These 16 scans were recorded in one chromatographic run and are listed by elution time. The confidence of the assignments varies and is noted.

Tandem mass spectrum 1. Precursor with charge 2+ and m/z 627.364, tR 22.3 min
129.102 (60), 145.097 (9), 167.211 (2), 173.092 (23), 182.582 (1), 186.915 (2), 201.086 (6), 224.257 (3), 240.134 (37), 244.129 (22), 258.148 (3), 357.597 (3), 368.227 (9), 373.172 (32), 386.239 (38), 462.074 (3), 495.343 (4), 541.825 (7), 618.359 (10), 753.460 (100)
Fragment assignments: none
Likeliest peptide: unknown

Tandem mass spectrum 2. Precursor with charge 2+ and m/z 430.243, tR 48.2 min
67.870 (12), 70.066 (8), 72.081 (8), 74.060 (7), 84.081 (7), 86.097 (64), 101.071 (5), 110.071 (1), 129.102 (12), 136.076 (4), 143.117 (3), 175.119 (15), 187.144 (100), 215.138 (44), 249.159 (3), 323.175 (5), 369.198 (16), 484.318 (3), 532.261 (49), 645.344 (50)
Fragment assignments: 74.06 = a_1, 86.10 = imm(L/I), 110.07 = imm(H), 136.08 = imm(Y), 175.12 = y_1, 187.14 = a_2, 215.14 = b_2, 323.18 = y_5^2, 369.20 = y_3, 532.26 = y_4, 645.34 = y_5
Likeliest peptide: TLIYGHR (more likely than not)

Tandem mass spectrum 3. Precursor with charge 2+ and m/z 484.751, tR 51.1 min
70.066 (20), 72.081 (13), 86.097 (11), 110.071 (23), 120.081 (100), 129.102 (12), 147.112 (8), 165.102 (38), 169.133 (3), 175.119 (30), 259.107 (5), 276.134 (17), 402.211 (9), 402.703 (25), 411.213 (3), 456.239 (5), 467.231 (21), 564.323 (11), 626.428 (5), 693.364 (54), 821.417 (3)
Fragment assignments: 120.08 = imm(F), 175.12 = y_1, 259.11 = b_2-NH3, 276.13 = b_2, 402.21 = y_6-H2O^2, 402.70 = y_6-NH3^2, 411.21 = y_6^2, 564.32 = y_4, 693.36 = y_5, 821.42 = y_6
Likeliest peptide: FQENFKR (more likely than not)

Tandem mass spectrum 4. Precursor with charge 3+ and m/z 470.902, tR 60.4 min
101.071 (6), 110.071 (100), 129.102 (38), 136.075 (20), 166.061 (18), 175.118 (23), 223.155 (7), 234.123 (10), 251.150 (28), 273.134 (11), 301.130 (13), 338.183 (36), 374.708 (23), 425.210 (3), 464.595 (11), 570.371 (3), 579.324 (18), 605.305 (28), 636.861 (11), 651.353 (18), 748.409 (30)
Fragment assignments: 101.07 = imm(Q), 110.07 = imm(H), 136.08 = imm(Y), 175.12 = y_1, 223.16 = HI-CO internal, 251.15 = HI internal, 273.13 = a_2, 301.13 = b_2, 374.71 = y_6^2, 651.35 = y_5, 748.41 = y_6
Likeliest peptide: HYYAQPPHIER (highly likely)
Explained intensity: 62%; Backbone bonds with an ion: 4 of 10; Taxon: Pseudomonas putida; Residues the ladder does not order: H1-Y2, Y3-Q5, P7-E10

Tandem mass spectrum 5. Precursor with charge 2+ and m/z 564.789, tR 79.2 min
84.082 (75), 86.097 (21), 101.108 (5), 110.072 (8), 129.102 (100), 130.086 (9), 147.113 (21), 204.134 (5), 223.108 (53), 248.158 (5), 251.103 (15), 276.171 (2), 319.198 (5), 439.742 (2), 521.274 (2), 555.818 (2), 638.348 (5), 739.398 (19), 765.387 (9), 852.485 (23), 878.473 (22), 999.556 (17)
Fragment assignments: 84.08 = imm(K-NH3), 86.10 = imm(L/I), 101.11 = imm(K), 129.10 = y_1-H2O, 130.09 = y_1-NH3, 147.11 = y_1, 204.13 = y_2, 223.11 = a_2, 251.10 = b_2, 439.74 = y_7^2, 521.27 = y_8^2, 765.39 = y_6, 878.47 = y_7
Likeliest peptide: SYIEREFGK (highly likely)
Explained intensity: 80%; Backbone bonds with an ion: 5 of 8; Taxon: Pseudomonas putida; Residues the ladder does not order: E4-F7
Probably mixed in: KFITGYVATK/2 at m/z 564.33, with 248.16 = y_2, 276.17 = b_2, 319.20 = y_3, 638.35 = y_6, 739.40 = y_7, 852.49 = y_8, 999.56 = y_9

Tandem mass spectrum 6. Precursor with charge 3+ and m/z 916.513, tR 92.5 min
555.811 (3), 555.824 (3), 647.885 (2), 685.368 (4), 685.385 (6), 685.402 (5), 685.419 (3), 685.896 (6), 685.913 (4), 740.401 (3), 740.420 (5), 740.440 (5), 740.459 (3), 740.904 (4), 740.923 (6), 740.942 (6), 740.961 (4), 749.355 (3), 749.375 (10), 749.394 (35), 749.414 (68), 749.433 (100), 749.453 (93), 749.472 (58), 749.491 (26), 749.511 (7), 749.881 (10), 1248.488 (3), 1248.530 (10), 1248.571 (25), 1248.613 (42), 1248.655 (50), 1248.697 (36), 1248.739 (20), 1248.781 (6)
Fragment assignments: none
Likeliest peptide: none found

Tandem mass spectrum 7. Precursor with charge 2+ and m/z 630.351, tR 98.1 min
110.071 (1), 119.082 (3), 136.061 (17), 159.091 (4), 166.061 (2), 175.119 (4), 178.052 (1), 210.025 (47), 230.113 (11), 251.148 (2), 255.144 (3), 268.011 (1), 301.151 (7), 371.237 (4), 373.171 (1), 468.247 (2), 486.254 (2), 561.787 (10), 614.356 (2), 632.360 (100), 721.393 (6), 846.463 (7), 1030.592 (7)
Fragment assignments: 175.12 = y_1, 230.11 = b_2, 301.15 = b_3, 846.46 = y_8, 1030.59 = y_10
Likeliest peptide: TQALGTETVLAR (more likely than not)

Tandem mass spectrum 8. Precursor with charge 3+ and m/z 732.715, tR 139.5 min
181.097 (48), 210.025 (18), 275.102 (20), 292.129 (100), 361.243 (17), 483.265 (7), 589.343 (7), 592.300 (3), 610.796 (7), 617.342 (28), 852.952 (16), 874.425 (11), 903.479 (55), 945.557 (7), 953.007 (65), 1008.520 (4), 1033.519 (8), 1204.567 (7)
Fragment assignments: 275.10 = b_2-NH3, 292.13 = b_2, 361.24 = y_3, 852.95 = y_17^2, 903.48 = y_18^2, 945.56 = y_9, 953.01 = y_19^2, 1008.52 = y_20-NH3^2
Likeliest peptide: YQVTGNGGSMQKGDSLLVTLK (highly likely)
Explained intensity: 66%; Backbone bonds with an ion: 5 of 20; Taxon: Pseudomonas putida; Residues the ladder does not order: Y1-Q2, G5-K12, G13-V18, T19-K21

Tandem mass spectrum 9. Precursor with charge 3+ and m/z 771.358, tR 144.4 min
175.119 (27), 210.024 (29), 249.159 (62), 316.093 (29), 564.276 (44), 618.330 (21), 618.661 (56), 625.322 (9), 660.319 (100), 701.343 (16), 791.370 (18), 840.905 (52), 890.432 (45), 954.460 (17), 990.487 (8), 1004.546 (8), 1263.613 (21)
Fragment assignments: 175.12 = y_1, 316.09 = b_3-H2O, 660.32 = y_12^2, 791.37 = y_14^2, 840.91 = y_15^2, 890.43 = y_16^2, 954.46 = y_17^2
Likeliest peptide: EGM(ox)AQVVFDPDRAETFAAADR (highly likely)
Explained intensity: 51%; Backbone bonds with an ion: 6 of 20; Taxon: Pseudomonas putida; Residues the ladder does not order: E1-A4, F8-D9, P10-D20

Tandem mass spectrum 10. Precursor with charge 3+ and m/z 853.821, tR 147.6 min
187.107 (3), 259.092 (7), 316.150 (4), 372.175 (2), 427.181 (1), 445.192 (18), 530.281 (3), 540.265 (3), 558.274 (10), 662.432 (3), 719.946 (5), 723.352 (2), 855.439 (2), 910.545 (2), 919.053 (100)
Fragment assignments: none
Likeliest peptide: not identified

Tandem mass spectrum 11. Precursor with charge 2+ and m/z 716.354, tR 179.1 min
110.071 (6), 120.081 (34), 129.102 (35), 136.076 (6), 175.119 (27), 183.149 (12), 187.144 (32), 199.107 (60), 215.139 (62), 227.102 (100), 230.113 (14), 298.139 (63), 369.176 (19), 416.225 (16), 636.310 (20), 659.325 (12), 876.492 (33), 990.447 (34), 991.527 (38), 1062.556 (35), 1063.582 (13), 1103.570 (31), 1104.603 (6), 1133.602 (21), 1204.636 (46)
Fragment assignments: 175.12 = y_1, 230.11 = b_3, 416.23 = y_4, 636.31 = y_12-H2O^2, 659.33 = y_6, 990.45 = y_9
Likeliest peptide: AASVLAEMGWPSGR (more likely than not)

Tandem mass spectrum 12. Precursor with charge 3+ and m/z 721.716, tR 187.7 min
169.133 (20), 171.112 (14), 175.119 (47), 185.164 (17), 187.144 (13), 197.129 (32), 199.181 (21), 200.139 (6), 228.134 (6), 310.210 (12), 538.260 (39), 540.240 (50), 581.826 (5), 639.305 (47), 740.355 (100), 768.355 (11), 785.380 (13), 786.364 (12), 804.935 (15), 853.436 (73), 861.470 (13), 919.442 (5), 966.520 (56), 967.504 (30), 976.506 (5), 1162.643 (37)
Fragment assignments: none
Likeliest peptide: none found

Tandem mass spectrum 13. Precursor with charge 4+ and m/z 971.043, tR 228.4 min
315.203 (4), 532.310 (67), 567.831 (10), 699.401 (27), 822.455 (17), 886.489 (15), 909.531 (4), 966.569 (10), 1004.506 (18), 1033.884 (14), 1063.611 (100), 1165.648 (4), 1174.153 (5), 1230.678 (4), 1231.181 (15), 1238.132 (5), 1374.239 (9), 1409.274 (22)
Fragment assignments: 532.31 = y_11^2, 567.83 = y_12^2, 699.40 = y_7, 909.53 = y_9, 966.57 = y_10, 1063.61 = y_11, 1165.65 = b_22-NH3^2, 1174.15 = b_22^2, 1230.68 = b_23^2, 1231.18 = b_23^2 iso1, 1409.27 = b_27^2
Likeliest peptide: LLLVGTRFPALDAFAQAHPQVTINTAAPGPLPAELAAK isolated at M+1 (about even); alternatively LLLVGTRFPALDAFAQAHPQVTIDTAAPGPLPAELAAK (less likely)
More than one peptide fits the precursor and some of the fragments.

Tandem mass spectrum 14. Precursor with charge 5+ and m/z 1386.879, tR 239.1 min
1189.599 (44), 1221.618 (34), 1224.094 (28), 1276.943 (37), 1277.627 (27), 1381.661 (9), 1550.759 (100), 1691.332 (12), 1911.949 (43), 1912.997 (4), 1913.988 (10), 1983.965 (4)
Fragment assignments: none
Likeliest peptide: no reliable match

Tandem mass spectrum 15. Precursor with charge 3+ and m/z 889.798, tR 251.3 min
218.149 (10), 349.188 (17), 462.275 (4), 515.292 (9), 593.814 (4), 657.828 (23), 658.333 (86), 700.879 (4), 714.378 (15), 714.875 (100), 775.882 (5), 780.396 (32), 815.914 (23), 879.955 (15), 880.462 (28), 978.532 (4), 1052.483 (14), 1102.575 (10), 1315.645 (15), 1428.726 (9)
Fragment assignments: none
Likeliest peptide: no confident match

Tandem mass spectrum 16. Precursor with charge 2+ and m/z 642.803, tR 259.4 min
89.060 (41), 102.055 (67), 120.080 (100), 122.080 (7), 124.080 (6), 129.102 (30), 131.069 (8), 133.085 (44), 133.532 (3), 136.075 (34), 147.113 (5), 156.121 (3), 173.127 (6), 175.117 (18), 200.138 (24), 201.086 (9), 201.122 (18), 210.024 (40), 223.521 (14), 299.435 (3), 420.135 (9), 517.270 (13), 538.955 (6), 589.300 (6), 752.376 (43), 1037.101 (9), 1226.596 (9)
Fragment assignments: none
Likeliest peptide: no confident match

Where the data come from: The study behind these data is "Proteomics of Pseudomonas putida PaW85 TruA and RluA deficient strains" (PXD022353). The sample material stems from Pseudomonas putida KT2440. Recorded for this sample: strain: PaW85 (KT2440 isogenic); material: whole cells; genotype: rluA deletion; medium: M9 glucose + casamino acids; time: mid-log phase. The proteins had been digested by trypsin. Acquisition instrument: LTQ Orbitrap XL.